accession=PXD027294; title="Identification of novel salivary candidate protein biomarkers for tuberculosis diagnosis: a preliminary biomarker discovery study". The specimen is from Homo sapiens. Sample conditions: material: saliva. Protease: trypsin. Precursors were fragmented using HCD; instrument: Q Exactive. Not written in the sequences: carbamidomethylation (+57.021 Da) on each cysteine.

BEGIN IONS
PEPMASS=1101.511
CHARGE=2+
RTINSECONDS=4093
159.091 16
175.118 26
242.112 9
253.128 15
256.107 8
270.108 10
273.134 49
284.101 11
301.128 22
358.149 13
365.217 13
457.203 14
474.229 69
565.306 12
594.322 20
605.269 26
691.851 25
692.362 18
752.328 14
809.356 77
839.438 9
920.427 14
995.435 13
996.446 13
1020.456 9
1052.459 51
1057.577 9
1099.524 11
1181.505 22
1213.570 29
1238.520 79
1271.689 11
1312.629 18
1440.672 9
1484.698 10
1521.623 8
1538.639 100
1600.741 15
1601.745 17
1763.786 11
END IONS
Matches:
  YLSPGDEQVNCFNINYLR [fairly confident, 90%]
PTMs: only the fixed ones; Chemical formula: C97H144N26O31S; Calculated mass: 2201.0212 Da; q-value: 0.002; Source protein: Extracellular matrix protein 1 (ECM1, Q16610); Protein positions: 488-505; Precursor neutral mass: 2201.007 Da; Termini: one end was not made by the enzyme; Stretches of unproven order: Y1-E7, C11-I14, N15-L17
Explained peaks:
y(1) 175.118
y(4) 565.306
y(8) 1099.524
y(9) 1213.570
y(10) 1312.629
y(11) 1440.672